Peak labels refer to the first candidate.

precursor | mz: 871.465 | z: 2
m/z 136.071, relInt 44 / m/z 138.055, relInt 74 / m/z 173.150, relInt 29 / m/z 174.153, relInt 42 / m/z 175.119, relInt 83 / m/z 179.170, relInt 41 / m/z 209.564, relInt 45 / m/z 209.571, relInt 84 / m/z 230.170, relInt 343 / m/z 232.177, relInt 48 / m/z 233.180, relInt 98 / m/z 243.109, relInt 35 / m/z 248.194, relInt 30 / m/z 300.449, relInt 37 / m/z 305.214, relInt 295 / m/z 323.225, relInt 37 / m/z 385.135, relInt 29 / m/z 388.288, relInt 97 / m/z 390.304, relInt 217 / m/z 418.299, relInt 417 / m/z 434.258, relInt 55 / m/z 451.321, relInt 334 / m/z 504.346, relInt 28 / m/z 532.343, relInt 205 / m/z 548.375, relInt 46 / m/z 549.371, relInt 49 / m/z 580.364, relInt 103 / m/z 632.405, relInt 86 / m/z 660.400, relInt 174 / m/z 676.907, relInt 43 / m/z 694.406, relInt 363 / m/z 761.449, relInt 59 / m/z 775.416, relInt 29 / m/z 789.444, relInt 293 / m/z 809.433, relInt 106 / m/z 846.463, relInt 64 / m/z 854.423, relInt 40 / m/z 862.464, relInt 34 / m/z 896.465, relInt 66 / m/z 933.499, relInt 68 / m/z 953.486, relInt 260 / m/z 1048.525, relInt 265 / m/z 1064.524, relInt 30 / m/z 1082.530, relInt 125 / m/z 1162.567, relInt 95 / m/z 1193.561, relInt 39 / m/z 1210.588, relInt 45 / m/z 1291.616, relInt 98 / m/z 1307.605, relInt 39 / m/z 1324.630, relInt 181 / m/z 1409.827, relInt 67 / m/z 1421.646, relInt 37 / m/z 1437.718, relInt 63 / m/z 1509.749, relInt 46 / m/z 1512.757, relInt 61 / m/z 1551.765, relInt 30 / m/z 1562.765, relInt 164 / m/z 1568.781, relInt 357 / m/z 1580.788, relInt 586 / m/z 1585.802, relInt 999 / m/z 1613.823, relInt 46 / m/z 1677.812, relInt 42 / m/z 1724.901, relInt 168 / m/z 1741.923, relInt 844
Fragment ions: 243.109 (int. NQ), 305.214 (cleaved tag), 390.304 (a1), 418.299 (b1), 451.321 (y1), 504.346 (a2), 532.343 (b2), 580.364 (y2), 632.405 (a3), 660.400 (b3), 694.406 (y3), 761.449 (a4), 789.444 (b4), 809.433 (y4), 846.463 (b5), 862.464 (precursor-H2O++), 896.465 (y5), 933.499 (b6), 953.486 (y6), 1048.525 (b7), 1064.524 (y7-H2O), 1082.530 (y7), 1162.567 (b8), 1193.561 (y8-NH3), 1210.588 (y8), 1291.616 (b9), 1307.605 (y9-NH3), 1324.630 (y9), 1741.923 (precursor)
Proposed sequence: [TMTpro]-LNQEGSDNEK[TMTpro] - very high
Mods: a TMTpro tag on the N-terminus and a TMTpro tag on K10
Molecular formula: C60[13C]14H122N16[15N]4O27
Monoisotopic mass: 1740.9139 Da
Intensity explained: 55%
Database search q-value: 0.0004
Source protein: Protein Hook homolog 3 (HOOK3, Q86VS8)
Protein positions: 479-488
Organism: Homo sapiens
Precursor neutral mass: 1740.915 Da
Residues the ladder does not order: none

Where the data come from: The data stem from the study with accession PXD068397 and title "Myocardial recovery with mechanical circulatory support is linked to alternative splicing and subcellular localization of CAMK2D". Species of origin: Homo sapiens. The enzyme used for digestion was trypsin. Source instrument: Q Exactive HF-X. The peak lists were processed by MaxQuant, which moves fragments of known charge to their 1+ m/z.